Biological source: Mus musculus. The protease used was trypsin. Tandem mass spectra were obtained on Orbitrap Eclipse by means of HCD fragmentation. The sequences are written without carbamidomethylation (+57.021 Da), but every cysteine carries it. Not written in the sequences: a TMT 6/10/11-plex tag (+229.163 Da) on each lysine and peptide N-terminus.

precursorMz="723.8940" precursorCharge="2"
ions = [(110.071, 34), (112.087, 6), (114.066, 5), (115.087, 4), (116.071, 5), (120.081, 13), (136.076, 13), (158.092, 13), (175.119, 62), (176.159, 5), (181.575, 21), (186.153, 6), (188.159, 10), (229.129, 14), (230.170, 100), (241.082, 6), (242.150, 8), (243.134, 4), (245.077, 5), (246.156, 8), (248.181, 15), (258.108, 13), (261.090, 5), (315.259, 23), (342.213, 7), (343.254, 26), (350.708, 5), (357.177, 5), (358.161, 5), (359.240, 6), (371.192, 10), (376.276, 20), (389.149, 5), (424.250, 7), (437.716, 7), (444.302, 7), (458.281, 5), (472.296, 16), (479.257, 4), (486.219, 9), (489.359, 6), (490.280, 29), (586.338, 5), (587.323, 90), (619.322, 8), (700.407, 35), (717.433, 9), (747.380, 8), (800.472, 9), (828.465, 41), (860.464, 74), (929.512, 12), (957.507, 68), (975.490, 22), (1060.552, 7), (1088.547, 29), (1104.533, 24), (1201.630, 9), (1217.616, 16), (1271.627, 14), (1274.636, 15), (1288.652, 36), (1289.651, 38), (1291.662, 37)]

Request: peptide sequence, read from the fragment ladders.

Precursor neutral mass is 1445.773 Da (m/z 723.8940, charge state 2+).

Beginning at water plus a proton (19.018), read the y ions from the C-terminus:
y1 175.119: +156.101 = R
y2 246.156: +71.037 = A
y3 359.240: +113.084 = L/I
y4 490.280: +131.040 = M
y5 619.322: +129.042 = E
y6 747.380: +128.058 = Q
y7 860.464: +113.084 = L/I
y8 975.490: +115.026 = D
y9 1104.533: +129.043 = E
Step from the last y ion to MH+: 342.25 = L/I with the terminal +229.16

The b ions, taken from the N-terminus, build up from a proton (1.007):
b1 343.254: +342.247 = L/I with the terminal +229.16
b2 472.296: +129.042 = E
b3 587.323: +115.027 = D
b4 700.407: +113.084 = L/I
b5 828.465: +128.058 = Q
b6 957.507: +129.042 = E
b7 1088.547: +131.040 = M
b8 1201.630: +113.083 = L/I
Mass difference, last b ion to MH+ minus H2O: 227.14 = a gap that could be A + R, or L/I + N, or Q + V

The match is the peptide LEDLQEMLAR. Its calculated mass is 1445.775 Da. Telling L from I takes more than these masses.

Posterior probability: 99%
Ions assigned:
175.119	y1
246.156	y2
359.240	y3
490.280	y4
619.322	y5
747.380	y6
860.464	y7
975.490	y8
1104.533	y9
343.254	b1
472.296	b2
587.323	b3
700.407	b4
828.465	b5
957.507	b6
1088.547	b7
1201.630	b8
158.092	y1-NH3
229.129	y2-NH3
342.213	y3-NH3
315.259	a1
444.302	a2
800.472	a5
929.512	a6
1060.552	a7
242.150	internal LQ
245.077	internal ED
258.108	internal QE
261.090	internal EM
357.177	internal DLQ
358.161	internal EDL
371.192	internal LQE
389.149	internal QEM
486.219	internal EDLQ
112.087	imm(R-NH3)
230.170	cleaved tag